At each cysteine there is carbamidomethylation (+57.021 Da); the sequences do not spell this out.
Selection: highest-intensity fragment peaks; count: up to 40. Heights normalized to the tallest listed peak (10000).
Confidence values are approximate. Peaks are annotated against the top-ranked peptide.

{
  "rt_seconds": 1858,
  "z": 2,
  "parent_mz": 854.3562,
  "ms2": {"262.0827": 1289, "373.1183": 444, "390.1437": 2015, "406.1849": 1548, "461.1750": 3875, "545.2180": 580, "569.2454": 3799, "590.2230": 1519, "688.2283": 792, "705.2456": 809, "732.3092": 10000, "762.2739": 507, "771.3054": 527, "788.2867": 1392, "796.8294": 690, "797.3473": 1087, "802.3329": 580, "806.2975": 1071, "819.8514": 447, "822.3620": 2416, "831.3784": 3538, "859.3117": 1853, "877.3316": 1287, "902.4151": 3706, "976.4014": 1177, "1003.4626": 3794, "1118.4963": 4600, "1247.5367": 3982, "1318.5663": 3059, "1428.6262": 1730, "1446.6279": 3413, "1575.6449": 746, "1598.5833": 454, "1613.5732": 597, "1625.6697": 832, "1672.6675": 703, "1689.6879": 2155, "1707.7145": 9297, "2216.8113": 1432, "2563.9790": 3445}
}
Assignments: 406.1849 -> y3, 569.2454 -> y4, 732.3092 -> y5, 831.3784 -> y6, 902.4151 -> y7, 1003.4626 -> y8, 1118.4963 -> y9, 1247.5367 -> y10, 1318.5663 -> y11, 1446.6279 -> y12, 797.3473 -> y13++, 262.0827 -> b2, 390.1437 -> b3, 461.1750 -> b4, 590.2230 -> b5, 705.2456 -> b6, 806.2975 -> b7, 877.3316 -> b8, 976.4014 -> b9, 1428.6262 -> y12-H2O, 1575.6449 -> y13-H2O, 373.1183 -> b3-NH3, 688.2283 -> b6-NH3, 788.2867 -> b7-H2O, 859.3117 -> b8-H2O, 822.3620 -> precursor-CH4SO++
Proposed peptide: NM(+15.99)QAEDTAVYYCAR 99%
Modified residues: oxidation on M2
Elemental formula: C70H106N20O26S2
Calculated monoisotopic mass: 1706.7029 Da
Precursor mass error: -2.9 ppm
Bond coverage: 11 of 13
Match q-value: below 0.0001
Precursor neutral mass: 1706.698 Da
Order not shown by the fragments: C12-R14

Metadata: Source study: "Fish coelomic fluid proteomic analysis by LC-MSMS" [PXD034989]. Protease for the digest: trypsin. The data come from timsTOF Pro.